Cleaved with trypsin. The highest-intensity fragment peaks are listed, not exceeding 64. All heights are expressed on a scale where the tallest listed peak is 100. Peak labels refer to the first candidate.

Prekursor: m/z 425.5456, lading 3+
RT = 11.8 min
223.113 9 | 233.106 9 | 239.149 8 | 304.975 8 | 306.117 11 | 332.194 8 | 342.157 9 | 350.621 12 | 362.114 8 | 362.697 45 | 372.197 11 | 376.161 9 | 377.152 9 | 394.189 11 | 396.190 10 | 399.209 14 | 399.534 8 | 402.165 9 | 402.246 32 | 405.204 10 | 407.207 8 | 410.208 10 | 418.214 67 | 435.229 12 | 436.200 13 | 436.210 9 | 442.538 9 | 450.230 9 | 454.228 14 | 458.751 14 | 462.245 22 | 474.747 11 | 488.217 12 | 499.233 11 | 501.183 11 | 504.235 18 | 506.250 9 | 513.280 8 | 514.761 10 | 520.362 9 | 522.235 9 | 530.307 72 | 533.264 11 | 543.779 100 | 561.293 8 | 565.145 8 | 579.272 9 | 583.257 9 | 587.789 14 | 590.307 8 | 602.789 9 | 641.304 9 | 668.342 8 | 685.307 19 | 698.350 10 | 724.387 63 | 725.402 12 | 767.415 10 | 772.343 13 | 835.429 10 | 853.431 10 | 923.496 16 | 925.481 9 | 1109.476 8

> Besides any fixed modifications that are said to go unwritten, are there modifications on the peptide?
The answer is yes: carbamidomethylation on H6.

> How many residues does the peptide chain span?
Length: 10 residues.

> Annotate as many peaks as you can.
y3 +QVR 402.246, y4 +Q 530.307, y5 +H[+57.0215] 724.387, y5++ 362.697, y7++ +AQ 462.245, y8++ +Y 543.779, y4-NH3 513.280, y6-NH3++ 418.214

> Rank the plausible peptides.
TSYAQH[+57.0215]QQVR
Est. probability: 0.90

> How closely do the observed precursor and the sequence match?
The calculated m/z is 425.5461, so the error is -1.1 ppm.

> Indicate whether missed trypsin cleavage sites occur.
No.

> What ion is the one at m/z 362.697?
What appears at m/z 362.697 is y5++, namely the last 5 residues (HQQVR), charge 2+.

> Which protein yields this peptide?
Small ribosomal subunit protein eS1 (RPS3A, P61247), residues 153 to 162.